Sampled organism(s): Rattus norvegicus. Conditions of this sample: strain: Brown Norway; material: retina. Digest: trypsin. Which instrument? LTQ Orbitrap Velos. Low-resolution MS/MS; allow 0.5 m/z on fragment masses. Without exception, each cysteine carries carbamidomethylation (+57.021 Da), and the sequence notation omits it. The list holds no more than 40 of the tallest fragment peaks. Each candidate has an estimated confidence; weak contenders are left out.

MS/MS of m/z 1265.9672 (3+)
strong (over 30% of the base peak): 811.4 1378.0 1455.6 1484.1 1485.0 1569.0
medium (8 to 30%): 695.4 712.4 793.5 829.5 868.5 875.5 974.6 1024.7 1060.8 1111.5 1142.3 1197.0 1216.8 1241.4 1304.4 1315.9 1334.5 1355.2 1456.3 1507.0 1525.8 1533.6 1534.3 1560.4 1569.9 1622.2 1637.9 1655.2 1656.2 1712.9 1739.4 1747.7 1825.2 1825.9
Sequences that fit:
* GTGGVDTAAVGGVFDVSN(deam)ADRLGFSEVELVQMVVDGVK, probability 35%
* something else, probability 65%
Peak labels: b9-H2O = 712.4; b10-H2O = 811.4; b10 = 829.5; b11-H2O or y16++ = 868.5; y8 = 875.5; y9 or b21++ = 974.6; b13-H2O = 1024.7; y19++ = 1060.8; y22++ = 1197.0; y11 = 1216.8; b26++ = 1241.4; y24++ = 1304.4; y12 = 1315.9; b28++ = 1355.2; y25++ = 1378.0; y27++ = 1455.6; y28++ = 1484.1; y29++ = 1534.3; y30-H2O++ = 1560.4; y30++ = 1569.0; y33++ = 1712.9; b35++ = 1747.7